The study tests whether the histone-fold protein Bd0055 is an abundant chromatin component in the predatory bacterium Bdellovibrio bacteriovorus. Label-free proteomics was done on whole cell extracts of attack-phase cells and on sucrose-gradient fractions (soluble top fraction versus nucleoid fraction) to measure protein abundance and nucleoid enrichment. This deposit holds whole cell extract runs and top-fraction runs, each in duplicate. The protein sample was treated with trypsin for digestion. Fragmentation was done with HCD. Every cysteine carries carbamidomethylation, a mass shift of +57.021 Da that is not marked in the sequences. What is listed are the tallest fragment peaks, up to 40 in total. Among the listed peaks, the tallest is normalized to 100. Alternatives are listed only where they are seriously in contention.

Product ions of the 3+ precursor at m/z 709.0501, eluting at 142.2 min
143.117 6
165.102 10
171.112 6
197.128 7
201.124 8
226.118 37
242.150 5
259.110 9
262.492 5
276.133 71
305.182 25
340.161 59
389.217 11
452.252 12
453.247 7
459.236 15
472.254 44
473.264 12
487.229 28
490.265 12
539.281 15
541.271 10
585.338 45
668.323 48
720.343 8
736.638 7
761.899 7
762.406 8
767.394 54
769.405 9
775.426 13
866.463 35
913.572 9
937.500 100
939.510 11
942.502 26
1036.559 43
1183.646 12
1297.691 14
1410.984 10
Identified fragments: 143.117 (VA-CO internal); 171.112 (VA internal); 226.118 (PQ internal); 242.150 (QI internal); 259.110 (b_2-NH3); 276.133 (b_2); 305.182 (y_3); 340.161 (PQN internal); 389.217 (b_3); 452.252 (y_4); 453.247 (IPQN internal); 472.254 (b_4-H2O); 487.229 (PQNF internal); 490.265 (b_4); 539.281 (y_5); 585.338 (b_5-H2O); 668.323 (y_6); 761.899 (y_14^2); 762.406 (y_14^2 M+1); 767.394 (y_7); 866.463 (y_8); 937.500 (y_9); 942.502 (b_8); 1036.559 (y_10); 1183.646 (y_11); 1297.691 (y_12)
Suggested sequence: FQITIPQNFVAVVESFGTK
Confidence: 0.99
PTMs: none
Calculated mass: 2124.1255 Da
Backbone bonds with an ion: 14 of 18
Source protein: Phosphonates-binding protein (B9G79_03830, A0A1Z3N5L2)
Species: Bdellovibrio bacteriovorus
Measured neutral mass: 2124.128 Da